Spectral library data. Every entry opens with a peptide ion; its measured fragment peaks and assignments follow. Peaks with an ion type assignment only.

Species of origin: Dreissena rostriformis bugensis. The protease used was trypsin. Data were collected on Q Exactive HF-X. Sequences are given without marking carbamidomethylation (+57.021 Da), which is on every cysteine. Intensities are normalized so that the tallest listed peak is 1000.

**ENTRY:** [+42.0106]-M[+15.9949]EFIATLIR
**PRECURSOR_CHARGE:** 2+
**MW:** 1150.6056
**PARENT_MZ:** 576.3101
peak_mz Abundance Ion
120.081 124 imm. F
162.057 76 a1+
175.119 216 y1+
185.128 29 internal IA
187.143 28 internal TL-CO
190.053 1000 b1+
215.138 26 internal TL
249.123 120 internal EF-CO
255.098 109 b2-CH4SO+
259.106 34 internal EF-H2O
271.176 60 y2-NH3+
277.118 57 internal EF
288.203 55 y2+
319.096 340 b2+
401.287 61 y3+
402.163 36 b3-CH4SO+
438.166 69 a3+
466.163 114 b3+
502.334 154 y4+
555.363 44 y5-H2O+
556.348 27 y5-NH3+
573.371 663 y5+
579.246 30 b4+
686.455 486 y6+
833.521 294 y7+
944.552 86 y8-H2O+
962.565 521 y8+
Estimated confidence: very strong, 99%